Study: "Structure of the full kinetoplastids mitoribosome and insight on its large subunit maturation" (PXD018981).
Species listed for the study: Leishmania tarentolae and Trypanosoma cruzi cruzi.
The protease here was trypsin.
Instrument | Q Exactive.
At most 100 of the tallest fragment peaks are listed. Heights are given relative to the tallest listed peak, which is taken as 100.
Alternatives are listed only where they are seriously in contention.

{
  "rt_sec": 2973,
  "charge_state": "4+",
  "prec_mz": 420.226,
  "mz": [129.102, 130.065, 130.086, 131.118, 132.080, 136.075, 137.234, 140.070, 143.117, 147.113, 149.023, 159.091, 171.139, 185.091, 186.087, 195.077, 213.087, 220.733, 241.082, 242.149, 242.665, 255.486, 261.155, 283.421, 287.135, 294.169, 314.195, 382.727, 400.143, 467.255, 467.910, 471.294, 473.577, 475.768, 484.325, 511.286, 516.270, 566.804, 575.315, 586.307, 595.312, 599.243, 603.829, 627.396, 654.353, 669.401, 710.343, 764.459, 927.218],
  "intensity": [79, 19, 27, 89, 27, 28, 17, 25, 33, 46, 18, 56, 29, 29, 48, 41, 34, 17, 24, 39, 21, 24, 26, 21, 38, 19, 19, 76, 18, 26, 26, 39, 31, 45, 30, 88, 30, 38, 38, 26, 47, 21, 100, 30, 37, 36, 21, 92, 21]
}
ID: LQETGQAWHRPINK, 0.99
Modifications: none
Calculated mass: 1676.8747 Da
Share of listed intensity explained: 60%
Cleavages seen: 11 of 13
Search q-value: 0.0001
Precursor neutral mass: 1676.875 Da
Residues the ladder does not order: L1-Q2, P11-I12
Explained peaks:
* 603.829 = y10(2+)
* 764.459 = y6
* 511.286 = y8(2+)
* 129.102 = y1-H2O
* 382.727 = y6(2+)
* 159.091 = immonium W
* 186.087 = int. GQ
* 595.312 = y10-NH3(2+)
* 147.113 = y1
* 475.768 = y7(2+)
* 471.294 = y4
* 242.149 = b2
* 287.135 = int. TGQ
* 575.315 = y9(2+)
* 566.804 = y9-NH3(2+)
* 654.353 = y11(2+)
* 627.396 = y5
* 130.086 = y1-NH3
* 261.155 = y2
* 467.255 = y7-NH3(2+)
* 255.486 = y6(3+)
* 710.343 = b7-H2O
* 314.195 = y5(2+)